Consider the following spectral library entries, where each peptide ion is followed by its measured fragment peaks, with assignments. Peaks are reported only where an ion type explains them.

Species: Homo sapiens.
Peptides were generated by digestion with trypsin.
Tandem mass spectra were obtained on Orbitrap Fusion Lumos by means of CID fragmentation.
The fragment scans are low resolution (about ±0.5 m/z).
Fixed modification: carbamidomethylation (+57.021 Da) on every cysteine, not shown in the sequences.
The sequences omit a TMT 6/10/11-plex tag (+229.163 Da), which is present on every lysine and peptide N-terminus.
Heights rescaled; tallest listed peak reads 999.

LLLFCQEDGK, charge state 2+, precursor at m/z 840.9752
343.3	317	b1
376.3	157	y1
433.3	999	y2
434.3	377	y2 M+1
456.4	426	b2
457.4	180	b2 M+1
548.4	444	y3
549.4	117	y3 M+1
569.5	535	b3
677.4	99	y4
688.6	92	a4
716.5	195	b4
788.5	91	y5-NH3
805.5	266	y5
876.5	124	b5
965.5	308	y6
1112.6	379	y7
1133.7	136	b7
1225.7	164	y8
1248.7	393	b8
Confidence: 99%

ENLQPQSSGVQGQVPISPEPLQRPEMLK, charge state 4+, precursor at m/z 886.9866
586.3	17	b3
622.4	158	y8^2 or y14^3
714.4	160	b4
715.5	61	b4 M+1
784.3	101	y11^2
827.8	97	y12^2
841.4	209	b14^2
869.6	32	y22^3
932.9	999	y14^2
939.5	19	b6
982.4	78	y15^2
1074.9	42	y17^2
1269.7	21	b10
1270.7	21	b10 M+1
1681.9	21	b14
Confidence: 99%

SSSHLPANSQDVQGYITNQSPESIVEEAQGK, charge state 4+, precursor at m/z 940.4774
376.3	185	y1
433.3	714	y2
434.3	94	y2 M+1
544.3	110	y3-NH3
561.3	563	y3
562.4	131	y3 M+1
632.4	234	y4
633.4	101	y4 M+1
677.4	163	b11^2
708.4	91	y11^2
741.4	125	b5
761.5	229	y5
791.2	511	b13^2
819.6	106	b14^2
890.5	196	y6
901.2	553	b15^2
957.7	905	b16^2
989.7	188	y7
990.7	91	y7 M+1
1008.3	330	b17^2
1065.2	279	b18^2
1128.9	999	b19^2
1172.8	859	b20^2
1286.0	218	b22^2
1329.6	133	b23^2
1386.0	381	b24^2
1415.7	85	y11
1435.5	363	b25^2
1564.6	92	b27^2
1600.1	166	b28^2
Confidence: 99%